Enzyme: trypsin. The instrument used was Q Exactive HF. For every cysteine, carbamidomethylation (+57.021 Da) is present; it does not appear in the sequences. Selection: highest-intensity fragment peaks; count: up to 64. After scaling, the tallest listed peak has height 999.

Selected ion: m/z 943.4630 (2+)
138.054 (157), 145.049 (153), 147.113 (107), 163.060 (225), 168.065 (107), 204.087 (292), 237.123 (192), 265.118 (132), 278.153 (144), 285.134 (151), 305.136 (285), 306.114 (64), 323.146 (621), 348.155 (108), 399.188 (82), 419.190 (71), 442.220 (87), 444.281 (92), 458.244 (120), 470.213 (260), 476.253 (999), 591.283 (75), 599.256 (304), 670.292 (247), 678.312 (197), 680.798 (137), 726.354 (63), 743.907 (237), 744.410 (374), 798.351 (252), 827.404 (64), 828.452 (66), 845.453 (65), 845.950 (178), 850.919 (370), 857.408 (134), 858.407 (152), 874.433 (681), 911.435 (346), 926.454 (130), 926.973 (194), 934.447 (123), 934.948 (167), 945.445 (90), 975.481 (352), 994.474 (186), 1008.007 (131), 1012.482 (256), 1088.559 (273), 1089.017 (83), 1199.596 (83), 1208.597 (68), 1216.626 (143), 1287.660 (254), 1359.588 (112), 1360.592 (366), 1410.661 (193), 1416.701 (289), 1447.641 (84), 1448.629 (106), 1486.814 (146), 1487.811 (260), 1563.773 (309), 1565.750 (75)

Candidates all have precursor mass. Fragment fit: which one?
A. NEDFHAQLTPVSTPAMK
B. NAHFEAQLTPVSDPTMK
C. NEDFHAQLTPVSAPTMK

Choose B, NAHFEAQLTPVSDPTMK. b and y ions matched: 2 for A, 22 for B and 4 for C.

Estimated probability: 0.99
Peak annotations:
y1+: 147.113
y2+: 278.153
internal-HF: 285.134
b3-H2O+: 305.136
b3+: 323.146
internal-FEA: 348.155
internal-PVSD: 399.188
a4+: 442.220
y4-H2O+: 458.244
b4+: 470.213
y4+: 476.253
y5+: 591.283
b5+: 599.256
b6+: 670.292
y6+: 678.312
b7+: 798.351
y15++: 850.919
y8-NH3+: 857.408
y8+: 874.433
b8+: 911.435
prec-H2O++: 934.447
prec-NH3++: 934.948
y9+: 975.481
b9-H2O+: 994.474
b9+: 1012.482
y10+: 1088.559
y11-NH3+: 1199.596
b11+: 1208.597
y11+: 1216.626
y12+: 1287.660
b13+: 1410.661
y13+: 1416.701
y14+: 1563.773